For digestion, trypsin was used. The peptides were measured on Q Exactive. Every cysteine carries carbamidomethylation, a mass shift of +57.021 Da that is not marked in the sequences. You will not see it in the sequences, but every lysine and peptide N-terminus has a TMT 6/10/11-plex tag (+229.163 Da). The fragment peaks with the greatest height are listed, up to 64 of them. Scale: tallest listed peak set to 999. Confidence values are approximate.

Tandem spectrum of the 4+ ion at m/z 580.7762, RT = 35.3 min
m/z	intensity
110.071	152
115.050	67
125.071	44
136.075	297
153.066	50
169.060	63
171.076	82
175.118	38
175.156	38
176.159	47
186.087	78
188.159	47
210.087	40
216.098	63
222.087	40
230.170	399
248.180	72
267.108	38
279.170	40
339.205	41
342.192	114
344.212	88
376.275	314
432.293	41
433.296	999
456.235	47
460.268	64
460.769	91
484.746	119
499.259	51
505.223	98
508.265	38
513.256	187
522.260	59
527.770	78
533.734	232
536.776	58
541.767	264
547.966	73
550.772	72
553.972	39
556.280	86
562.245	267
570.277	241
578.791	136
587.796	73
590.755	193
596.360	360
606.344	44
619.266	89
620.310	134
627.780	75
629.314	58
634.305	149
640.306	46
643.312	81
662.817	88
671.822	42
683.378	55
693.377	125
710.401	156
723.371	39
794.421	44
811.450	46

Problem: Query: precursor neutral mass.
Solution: Neutral mass = 4 × (m/z − 1.00728) = 2319.076 Da.

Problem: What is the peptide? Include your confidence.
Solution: GNRGS[Phospho]GGGGGGGGQGSTNYGK
Probability correct: 0.99

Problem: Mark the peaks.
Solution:
115.050 → int. GG
136.075 → Y immonium
186.087 → int. GQ
216.098 → int. TN
230.170 → whole tag
279.170 → b3²⁺
342.192 → b5-H3PO4²⁺
376.275 → y1
433.296 → y2
456.235 → b9-H3PO4²⁺
484.746 → b10-H3PO4²⁺
505.223 → b9²⁺
513.256 → b11-H3PO4²⁺
533.734 → b10²⁺
541.767 → b12-H3PO4²⁺
556.280 → parent-H3PO4⁴⁺
562.245 → b11²⁺
570.277 → b13-H3PO4²⁺
590.755 → b12²⁺
596.360 → y3
619.266 → b13²⁺
634.305 → b14-H3PO4²⁺
662.817 → b15-H3PO4²⁺
683.378 → b5-H3PO4
693.377 → y4-NH3
710.401 → y4
794.421 → y5-NH3
811.450 → y5